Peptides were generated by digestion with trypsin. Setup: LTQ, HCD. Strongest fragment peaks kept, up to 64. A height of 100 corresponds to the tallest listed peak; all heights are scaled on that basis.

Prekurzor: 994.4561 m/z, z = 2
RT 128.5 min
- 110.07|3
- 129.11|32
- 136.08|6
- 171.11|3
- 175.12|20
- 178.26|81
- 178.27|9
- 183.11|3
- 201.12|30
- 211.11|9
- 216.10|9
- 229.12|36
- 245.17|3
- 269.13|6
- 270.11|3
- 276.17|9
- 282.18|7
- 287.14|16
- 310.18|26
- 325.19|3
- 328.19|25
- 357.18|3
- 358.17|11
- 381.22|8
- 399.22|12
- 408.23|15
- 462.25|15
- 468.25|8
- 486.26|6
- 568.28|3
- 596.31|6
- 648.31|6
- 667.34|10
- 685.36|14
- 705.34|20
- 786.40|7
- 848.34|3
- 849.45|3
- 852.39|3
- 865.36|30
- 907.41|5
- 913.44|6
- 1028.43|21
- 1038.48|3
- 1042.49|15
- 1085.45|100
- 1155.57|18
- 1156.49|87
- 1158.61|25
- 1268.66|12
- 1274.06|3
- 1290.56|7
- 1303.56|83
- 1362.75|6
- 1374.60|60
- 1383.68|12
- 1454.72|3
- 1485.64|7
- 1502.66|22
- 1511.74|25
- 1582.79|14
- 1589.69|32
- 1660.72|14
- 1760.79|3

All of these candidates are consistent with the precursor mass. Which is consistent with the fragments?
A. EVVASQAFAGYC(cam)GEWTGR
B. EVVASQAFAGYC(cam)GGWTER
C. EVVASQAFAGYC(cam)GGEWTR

EVVASQAFAGYC(cam)GGEWTR, option C.

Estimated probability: 99%
Ion assignments: y9 1085.45, y10 1156.49, y11 1303.56, y12 1374.60, b2 229.12, y14 1589.69, y7 865.36, a2 201.12, b3-H2O 310.18, b3 328.19, y13 1502.66, y8 1028.43, y1 175.12, y6 705.34, internal ASQ 287.14, y3 462.25, y15 1660.72, b7 685.36, b4 399.22, internal ASQA 358.17, b7-H2O 667.34, internal SQ 216.10, b2-H2O 211.11, y2 276.17, b4-H2O 381.22, b5-H2O 468.25, y13-NH3 1485.64, b5 486.26, internal ASQ-H2O 269.13, y5 648.31, imm(Y) 136.08, b6-H2O 596.31, internal VA 171.11, y7-NH3 848.34